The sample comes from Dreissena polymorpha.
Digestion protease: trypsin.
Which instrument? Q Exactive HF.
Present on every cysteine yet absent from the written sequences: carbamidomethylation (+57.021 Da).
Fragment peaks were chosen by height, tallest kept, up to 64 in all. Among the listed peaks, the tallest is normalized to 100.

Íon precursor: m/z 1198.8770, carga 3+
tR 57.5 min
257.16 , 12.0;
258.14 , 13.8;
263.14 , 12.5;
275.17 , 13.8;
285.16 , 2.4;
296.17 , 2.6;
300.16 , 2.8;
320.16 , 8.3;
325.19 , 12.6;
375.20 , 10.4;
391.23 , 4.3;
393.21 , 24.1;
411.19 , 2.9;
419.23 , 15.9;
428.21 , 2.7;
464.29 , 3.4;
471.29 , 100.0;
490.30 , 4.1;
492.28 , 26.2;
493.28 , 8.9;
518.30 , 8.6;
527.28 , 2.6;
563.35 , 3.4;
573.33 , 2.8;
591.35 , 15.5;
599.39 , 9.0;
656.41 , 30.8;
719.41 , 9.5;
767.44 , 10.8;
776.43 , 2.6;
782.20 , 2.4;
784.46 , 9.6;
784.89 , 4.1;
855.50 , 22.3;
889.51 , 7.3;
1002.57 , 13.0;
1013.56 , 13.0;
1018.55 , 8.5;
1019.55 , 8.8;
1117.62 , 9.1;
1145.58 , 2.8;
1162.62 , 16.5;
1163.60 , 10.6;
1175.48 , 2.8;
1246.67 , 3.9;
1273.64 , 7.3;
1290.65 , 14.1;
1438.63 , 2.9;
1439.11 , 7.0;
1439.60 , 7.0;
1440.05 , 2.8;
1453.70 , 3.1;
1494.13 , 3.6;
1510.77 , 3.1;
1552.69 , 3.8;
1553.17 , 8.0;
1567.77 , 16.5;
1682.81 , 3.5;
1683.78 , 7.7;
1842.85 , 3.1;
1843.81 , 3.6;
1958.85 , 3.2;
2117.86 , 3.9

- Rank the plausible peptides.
  TKYVVQGLEVECACDCDGGYQCFAQGKPVQK
Confidence: confident
Other candidates: -

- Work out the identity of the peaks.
  - 257.16: y2-H2O
- 258.14: y2-NH3
- 263.14: YV internal
- 275.17: y2
- 285.16: VQG internal
- 300.16: GLE internal
- 325.19: PVQ internal
- 375.20: b3-H2O
- 391.23: KYV internal
- 393.21: b3
- 428.21: QGLE internal
- 464.29: a4
- 471.29: y4
- 490.30: KYVV internal
- 492.28: b4
- 493.28: y9-NH3++
- 563.35: a5
- 573.33: b5-H2O
- 591.35: b5
- 599.39: y5
- 656.41: y6
- 719.41: b6
- 767.44: y7-NH3
- 776.43: b7
- 784.46: y7
- 855.50: y8
- 889.51: b8
- 1002.57: y9
- 1018.55: b9
- 1019.55: b9 isotope
- 1117.62: b10
- 1145.58: y10-NH3
- 1162.62: y10
- 1246.67: b11
- 1273.64: y11-NH3
- 1290.65: y11
- 1438.63: y25++
- 1494.13: y26-NH3++
- 1510.77: y13
- 1567.77: y14
- 1682.81: y15
- 1842.85: y16
- 2117.86: y18

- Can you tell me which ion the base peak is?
  That's y4 at m/z 471.29, in other words the last 4 residues (PVQK), charge 1+.